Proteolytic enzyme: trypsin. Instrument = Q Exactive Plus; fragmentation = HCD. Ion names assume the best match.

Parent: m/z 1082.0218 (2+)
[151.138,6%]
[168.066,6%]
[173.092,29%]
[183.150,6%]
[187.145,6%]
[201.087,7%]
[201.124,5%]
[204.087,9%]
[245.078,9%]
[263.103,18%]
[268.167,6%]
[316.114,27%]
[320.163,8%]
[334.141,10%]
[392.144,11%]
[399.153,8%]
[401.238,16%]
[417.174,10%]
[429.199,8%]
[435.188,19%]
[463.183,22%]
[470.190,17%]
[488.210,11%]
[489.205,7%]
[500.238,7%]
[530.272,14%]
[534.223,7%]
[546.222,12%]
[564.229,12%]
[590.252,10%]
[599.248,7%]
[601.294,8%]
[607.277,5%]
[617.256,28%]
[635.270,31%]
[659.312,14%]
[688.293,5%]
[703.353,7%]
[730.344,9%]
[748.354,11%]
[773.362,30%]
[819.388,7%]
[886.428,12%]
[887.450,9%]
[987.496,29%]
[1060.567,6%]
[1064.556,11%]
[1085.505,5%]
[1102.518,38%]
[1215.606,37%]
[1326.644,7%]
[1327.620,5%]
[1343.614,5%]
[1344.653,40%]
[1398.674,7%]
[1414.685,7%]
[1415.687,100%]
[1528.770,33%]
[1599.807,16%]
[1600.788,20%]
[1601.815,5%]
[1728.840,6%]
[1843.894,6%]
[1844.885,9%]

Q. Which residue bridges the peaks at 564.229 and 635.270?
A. The spacing of 71.041 matches alanine (A), whose residue mass is 71.037.

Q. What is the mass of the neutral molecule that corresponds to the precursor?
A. 2162.029 Da, obtained as 2 × (m/z − 1.00728).

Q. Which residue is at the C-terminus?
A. The residue is lysine (K).

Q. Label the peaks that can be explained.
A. y1 +K(+4.03) (151.138); y3 +SY (401.238); y4 +E (530.272); y5 +E (659.312); y6 +N (773.362); y8 +TL (987.496); y9 +D (1102.518); y10 +L (1215.606); y11 +E (1344.653); y12 +A (1415.687); y13 +I (1528.770); y14 +A (1599.807); y15 +E (1728.840); y16 +D (1843.894); b2 +TA (173.092); b3 +F (320.163); b4 +D (435.188); b5 +E (564.229); b6 +A (635.270); b7 +I (748.354); b8 +A (819.388); y9-17 (1085.505); y11-18 (1326.644); y11-17 (1327.620); y12-17 (1398.674); b4-18 (417.174); b5-18 (546.222); b6-18 (617.256); b7-18 (730.344); a6 (607.277); int. EA (201.087); int. DE (245.078); int. FD (263.103); int. DEA (316.114); int. AFD (334.141); int. FDE (392.144); int. DEAI (429.199); int. AFDE (463.183); y16 M+1 (1844.885)

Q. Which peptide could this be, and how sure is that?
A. TAFDEAIAELDTLNEESYK(+4.03)
Chance of being right: 99%

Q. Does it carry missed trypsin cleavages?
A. Zero missed sites.

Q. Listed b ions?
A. b2, b3, b4, b5, b6, b7 and b8.

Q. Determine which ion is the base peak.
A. m/z 1415.687 is assigned as y12, that is, the last 12 residues (AELDTLNEESYK), charge 1+.

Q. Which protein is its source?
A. 14-3-3 protein beta/alpha (YWHAB, P31946), residues 196 to 214.